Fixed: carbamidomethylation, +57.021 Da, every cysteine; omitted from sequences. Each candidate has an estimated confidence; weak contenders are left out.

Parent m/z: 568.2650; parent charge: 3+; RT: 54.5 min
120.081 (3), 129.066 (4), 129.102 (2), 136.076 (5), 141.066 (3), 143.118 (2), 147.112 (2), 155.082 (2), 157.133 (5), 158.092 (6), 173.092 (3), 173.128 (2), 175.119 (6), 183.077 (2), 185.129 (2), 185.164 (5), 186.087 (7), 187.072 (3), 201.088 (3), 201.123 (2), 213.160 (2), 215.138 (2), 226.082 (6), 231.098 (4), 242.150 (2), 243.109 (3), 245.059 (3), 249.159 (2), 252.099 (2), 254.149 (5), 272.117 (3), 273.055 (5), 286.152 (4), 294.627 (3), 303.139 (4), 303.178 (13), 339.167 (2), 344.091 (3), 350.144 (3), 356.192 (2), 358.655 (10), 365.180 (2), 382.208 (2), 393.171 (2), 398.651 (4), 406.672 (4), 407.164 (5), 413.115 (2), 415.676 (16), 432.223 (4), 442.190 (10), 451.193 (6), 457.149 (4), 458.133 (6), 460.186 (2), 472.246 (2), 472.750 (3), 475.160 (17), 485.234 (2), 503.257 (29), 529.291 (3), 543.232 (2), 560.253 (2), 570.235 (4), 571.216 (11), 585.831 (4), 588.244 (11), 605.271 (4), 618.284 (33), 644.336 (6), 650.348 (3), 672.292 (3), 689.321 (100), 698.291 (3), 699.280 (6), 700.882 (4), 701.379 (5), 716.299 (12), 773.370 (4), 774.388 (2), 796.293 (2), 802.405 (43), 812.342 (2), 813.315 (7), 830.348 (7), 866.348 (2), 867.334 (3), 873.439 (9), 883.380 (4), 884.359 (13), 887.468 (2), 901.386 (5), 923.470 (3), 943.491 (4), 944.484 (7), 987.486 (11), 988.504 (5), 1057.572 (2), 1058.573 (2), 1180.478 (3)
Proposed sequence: QCAN[Deamidated]LQNAIADAEQR (prob. 80%) or none of these (prob. 20%)
Observed mass: 1701.773 Da
Annotation: y1 +R = 175.119; y2 +Q = 303.178; y3 +E = 432.223; y4 +A = 503.257; y5 +D = 618.284; y6 +A = 689.321; y7 +I = 802.405; y8 +A = 873.439; y9 +N = 987.486; b4 = 475.160; b5 +L = 588.244; b6 +Q = 716.299; b7 +N = 830.348; b8 +A = 901.386; y1-NH3 = 158.092; y2-NH3 = 286.152; y6-NH3 = 672.292; b4-H2O = 457.149; b4-NH3 = 458.133; b5-H2O = 570.235; b5-NH3 = 571.216; b6-H2O = 698.291; b6-NH3 = 699.280; b7-H2O = 812.342; b7-NH3 = 813.315; b8-H2O = 883.380; b8-NH3 = 884.359; a5 = 560.253; internal AI-CO = 157.133; internal AE-CO = 173.092; internal AE-H2O = 183.077; internal AI = 185.129; internal NA = 186.087; internal AN[Deamidated] = 187.072; internal AE = 201.088; internal LQ = 242.150; internal QN = 243.109; internal LQN = 356.192; internal CAN[Deamidated]L = 460.186

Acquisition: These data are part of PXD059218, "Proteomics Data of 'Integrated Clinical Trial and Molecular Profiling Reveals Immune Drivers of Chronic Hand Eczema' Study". The sample derives from Homo sapiens. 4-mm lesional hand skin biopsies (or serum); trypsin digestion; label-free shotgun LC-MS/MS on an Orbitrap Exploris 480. Sample conditions: material: skin. Protease used: trypsin. The spectra come from Orbitrap Exploris 480, and fragmentation was by HCD.